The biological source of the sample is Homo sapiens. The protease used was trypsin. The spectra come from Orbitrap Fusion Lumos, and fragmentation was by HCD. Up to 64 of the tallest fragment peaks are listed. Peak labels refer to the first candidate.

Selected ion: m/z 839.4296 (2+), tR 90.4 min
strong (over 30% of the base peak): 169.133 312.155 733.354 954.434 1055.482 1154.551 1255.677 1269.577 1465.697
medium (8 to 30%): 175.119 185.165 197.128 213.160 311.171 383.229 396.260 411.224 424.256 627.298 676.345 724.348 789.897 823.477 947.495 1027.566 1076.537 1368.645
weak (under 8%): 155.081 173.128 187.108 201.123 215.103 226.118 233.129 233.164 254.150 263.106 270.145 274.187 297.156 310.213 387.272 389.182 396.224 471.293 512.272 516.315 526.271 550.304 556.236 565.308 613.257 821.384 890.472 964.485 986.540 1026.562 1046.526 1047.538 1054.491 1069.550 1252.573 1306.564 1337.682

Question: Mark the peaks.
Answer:
175.119 y1
274.187 y2
387.272 y3
516.315 y4
676.345 y5
954.434 y7
1055.482 y8
1154.551 y9
1269.577 y10
1368.645 y11
1465.697 y12
733.354 y12++
789.897 y13++
213.160 b2
310.213 b3
724.348 y12-H2O++
185.165 a2
169.133 int(PV-CO)
173.128 int(VT-CO)
187.108 int(VN[Deamidated]-CO)
197.128 int(PV)
201.123 int(VT)
215.103 int(VN[Deamidated])
312.155 int(PVN[Deamidated])
411.224 int(PVN[Deamidated]V)
512.272 int(PVN[Deamidated]VT)
627.298 int(PVN[Deamidated]VTD)

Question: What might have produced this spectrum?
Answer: VLPVN[Deamidated]VTDYC[Carbamidomethyl]Q[Deamidated]LVR
Match confidence: very high, 99%

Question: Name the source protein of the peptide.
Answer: Fibrillin-1 (FBN1, P35555), residues 444 to 457.